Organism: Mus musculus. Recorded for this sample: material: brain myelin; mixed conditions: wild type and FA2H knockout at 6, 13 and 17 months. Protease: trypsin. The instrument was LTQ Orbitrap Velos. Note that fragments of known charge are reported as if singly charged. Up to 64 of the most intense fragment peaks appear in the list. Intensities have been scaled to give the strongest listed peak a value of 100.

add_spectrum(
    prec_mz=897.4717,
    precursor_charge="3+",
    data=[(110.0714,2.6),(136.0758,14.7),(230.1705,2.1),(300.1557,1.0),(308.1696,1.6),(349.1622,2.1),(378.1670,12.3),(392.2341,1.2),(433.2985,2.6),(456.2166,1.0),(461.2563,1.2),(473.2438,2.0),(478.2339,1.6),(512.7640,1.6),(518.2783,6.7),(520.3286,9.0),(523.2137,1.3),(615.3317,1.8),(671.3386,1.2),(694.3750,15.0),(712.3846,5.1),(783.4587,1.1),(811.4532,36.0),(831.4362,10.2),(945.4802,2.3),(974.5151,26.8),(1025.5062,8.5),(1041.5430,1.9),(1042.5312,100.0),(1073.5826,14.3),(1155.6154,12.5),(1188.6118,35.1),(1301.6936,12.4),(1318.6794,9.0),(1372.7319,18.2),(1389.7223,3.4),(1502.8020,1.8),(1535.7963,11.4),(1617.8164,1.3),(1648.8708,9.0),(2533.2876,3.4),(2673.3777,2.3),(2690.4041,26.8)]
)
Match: [TMT6plex]-GSSGPPVYVDLAYIPNHC[Propionamide]SGK[TMT6plex]
Certainty: very strong, 99%
Lower-ranked matches: none
Modified residues: a TMT 6/10/11-plex tag on the N-terminus, propionamide on C18 and a TMT 6/10/11-plex tag on K21
Elemental formula: C115[13C]8H190N28[15N]2O35S
Monoisotopic mass: 2689.3940 Da
Explained intensity: 97%
Cleavages seen: 17 of 20
Protein match: Microtubule-associated protein 1A (Map1a, Q9QYR6)
Position in protein: 2658-2678
Precursor neutral mass: 2689.393 Da
Residues the ladder does not order: G1-S3, G20-K21
What each peak is: 110.0714: Imm-H | 136.0758: Imm-Y | 230.1705: cleaved tag | 300.1557: internal-DLA | 349.1622: internal-PNH | 378.1670: internal-YVD | 433.2985: y2 | 461.2563: b3 | 473.2438: y6 2+ | 512.7640: y7-H2O 2+ | 518.2783: b4 | 520.3286: y3 | 615.3317: b5 | 671.3386: internal-PPVYVD | 694.3750: y4 | 712.3846: b6 | 783.4587: a7 | 811.4532: b7 | 831.4362: y5 | 945.4802: y6 | 974.5151: b8 | 1025.5062: y7-NH3 | 1042.5312: y7 | 1073.5826: b9 | 1155.6154: y8 | 1188.6118: b10 | 1301.6936: b11 | 1318.6794: y9 | 1372.7319: b12 | 1389.7223: y10 | 1502.8020: y11 | 1535.7963: b13 | 1617.8164: y12 | 1648.8708: b14 | 2690.4041: precursor